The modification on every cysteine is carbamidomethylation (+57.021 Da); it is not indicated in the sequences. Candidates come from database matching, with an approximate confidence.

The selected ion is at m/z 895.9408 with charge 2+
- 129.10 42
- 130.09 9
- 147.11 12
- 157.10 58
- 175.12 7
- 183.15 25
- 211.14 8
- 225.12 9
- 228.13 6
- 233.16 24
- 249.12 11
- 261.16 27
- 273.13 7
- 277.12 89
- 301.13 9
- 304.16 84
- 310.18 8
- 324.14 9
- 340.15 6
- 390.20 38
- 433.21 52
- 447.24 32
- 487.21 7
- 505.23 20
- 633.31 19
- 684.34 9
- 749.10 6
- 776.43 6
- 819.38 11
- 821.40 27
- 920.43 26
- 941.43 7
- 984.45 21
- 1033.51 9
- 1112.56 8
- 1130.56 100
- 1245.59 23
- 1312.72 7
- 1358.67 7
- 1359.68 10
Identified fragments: y1 +K 147.11; y2 +Y 310.18; y3 +H 447.24; y4 +W 633.31; y6 +GE 819.38; y7 +T 920.43; y8 +L 1033.51; y9 +P 1130.56; y10 +D 1245.59; y11 +L 1358.67; b1 +[+43.0058]-L 157.10; b2 +F 304.16; b3 +E 433.21; y1-NH3 130.09; y9-H2O 1112.56; a1 129.10; internal PL-CO 183.15; internal PL 211.14; internal FE-CO 249.12; internal HY-CO 273.13; internal FE 277.12; internal HY 301.13; internal WH 324.14; internal FEL 390.20; internal FELD 505.23; internal PLTGEW 684.34; y11 isotope 1359.68
Likeliest peptide: [+43.0058]-LFELDPLTGEWHYK
Estimated probability: 0.99
Monoisotopic mass: 1789.8675 Da; Mass error: -0.3 ppm; Explained intensity: 82%; Protein's organism: Homo sapiens

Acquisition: Source species: Homo sapiens. The sample: material: lung tissue; clinical group: lung squamous cell carcinoma tumor; method: label-free LC-MS/MS, Q Exactive, basic reversed-phase fractionation; fraction: bRPLC fraction 02. Proteins were subjected to digestion with trypsin. Note that fragmentation was by HCD.